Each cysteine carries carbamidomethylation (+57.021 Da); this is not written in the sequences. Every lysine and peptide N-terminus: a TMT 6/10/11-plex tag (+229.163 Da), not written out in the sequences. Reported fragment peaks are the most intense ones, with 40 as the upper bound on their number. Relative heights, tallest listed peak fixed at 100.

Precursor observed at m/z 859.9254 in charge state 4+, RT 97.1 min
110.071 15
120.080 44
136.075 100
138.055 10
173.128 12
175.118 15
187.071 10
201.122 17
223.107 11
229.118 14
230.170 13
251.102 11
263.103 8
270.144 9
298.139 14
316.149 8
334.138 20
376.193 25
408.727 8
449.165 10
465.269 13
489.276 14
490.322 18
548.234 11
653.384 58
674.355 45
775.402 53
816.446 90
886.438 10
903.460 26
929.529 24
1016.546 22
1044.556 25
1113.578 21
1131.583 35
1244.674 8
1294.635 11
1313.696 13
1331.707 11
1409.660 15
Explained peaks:
* 175.118 = y1 +R
* 376.193 = y3 +SN
* 489.276 = y4 +I
* 674.355 = y6 +GQ
* 775.402 = y7 +T
* 903.460 = y8 +Q
* 1016.546 = y9 +L
* 1294.635 = y11 +YD
* 1409.660 = y12 +D
* 490.322 = b2 +IF
* 653.384 = b3 +Y
* 816.446 = b4 +Y
* 929.529 = b5 +I
* 1044.556 = b6 +D
* 1131.583 = b7 +S
* 1244.674 = b8 +L
* 1331.707 = b9 +S
* 886.438 = y8-NH3
* 1113.578 = b7-H2O
* 1313.696 = b9-H2O
* 173.128 = internal SL-CO
* 187.071 = internal DA
* 201.122 = internal SL
* 223.107 = internal SY-CO
* 229.118 = internal ID
* 251.102 = internal SY
* 263.103 = internal FD
* 298.139 = internal IDS-H2O
* 316.149 = internal IDS
* 334.138 = internal DAF
* 449.165 = internal DAFD
* 120.080 = imm. F
* 136.075 = imm. Y
* 230.170 = intact tag
Interpretation: IFYYIDSLSYTVDAFDYDLQTGQISNR
ID confidence: 98%
Other candidates: -
Modified residues: only the fixed ones; Precursor mass error: +0.3 ppm; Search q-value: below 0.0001; Residues whose order the peaks leave open: I1-F2, Y10-F15, Y17-D18, G22-Q23, S25-N26

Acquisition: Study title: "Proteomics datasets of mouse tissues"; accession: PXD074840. The sample is from Mus musculus. Tissue-resolved proteome and N-glycoproteome atlas of adult male and female C57BL/6N mice across many tissues. Each tissue was analysed as a TMT 11-plex set of five males and five females plus a pooled reference. Recorded for this sample: strain: C57BL/6N; sex: male and female mixed in TMT set. Protein cleavage by trypsin. Measured on Orbitrap Exploris 240 (HCD).